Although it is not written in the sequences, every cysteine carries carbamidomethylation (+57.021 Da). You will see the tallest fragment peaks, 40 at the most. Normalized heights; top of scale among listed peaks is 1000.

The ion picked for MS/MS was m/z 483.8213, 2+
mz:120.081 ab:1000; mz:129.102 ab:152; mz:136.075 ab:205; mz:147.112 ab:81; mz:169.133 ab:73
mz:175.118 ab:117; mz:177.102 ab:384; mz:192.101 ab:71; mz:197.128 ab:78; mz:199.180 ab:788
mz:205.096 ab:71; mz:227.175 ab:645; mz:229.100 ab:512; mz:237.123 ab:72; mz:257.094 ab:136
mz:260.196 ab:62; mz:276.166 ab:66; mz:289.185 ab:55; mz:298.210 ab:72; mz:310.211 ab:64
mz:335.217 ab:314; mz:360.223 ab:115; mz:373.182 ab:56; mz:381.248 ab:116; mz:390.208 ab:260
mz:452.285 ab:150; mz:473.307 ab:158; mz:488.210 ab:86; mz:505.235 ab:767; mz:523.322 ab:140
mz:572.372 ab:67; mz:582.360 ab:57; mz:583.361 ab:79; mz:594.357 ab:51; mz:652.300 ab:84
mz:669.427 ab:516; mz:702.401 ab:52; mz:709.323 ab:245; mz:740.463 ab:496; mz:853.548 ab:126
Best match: ILAPVLAAAK, probability 99%
Chemical formula: C46H83N11O11
Precursor error: +0.7 ppm
Explained intensity: 47%
Cleavages seen: 8 of 9
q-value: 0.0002
Measured neutral mass: 965.628 Da
Residues the ladder does not order: none
Labelled peaks: 129.102 is y1-18 | 147.112 is y1 | 199.180 is a2 | 227.175 is b2 | 289.185 is y3 | 298.210 is b3 | 310.211 is int PVL | 335.217 is y7^2+ | 360.223 is y4 | 381.248 is int LAPV | 452.285 is int PVLAA | 473.307 is y5 | 523.322 is int PVLAAA | 572.372 is y6 | 669.427 is y7 | 740.463 is y8 | 853.548 is y9

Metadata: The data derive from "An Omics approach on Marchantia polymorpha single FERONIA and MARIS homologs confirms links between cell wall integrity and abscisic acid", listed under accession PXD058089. The biological source of the sample is Marchantia polymorpha. Recorded for this sample: run type: fraction series; material: thallus with rhizoids; pooled conditions: Tak-1, Tak-2, Mpfer-1, Mpmri-1; extract: strong cation exchange fractionation; fraction: SCX fraction 7. Digestion protease: trypsin. Instrument = Q Exactive Plus; fragmentation = HCD.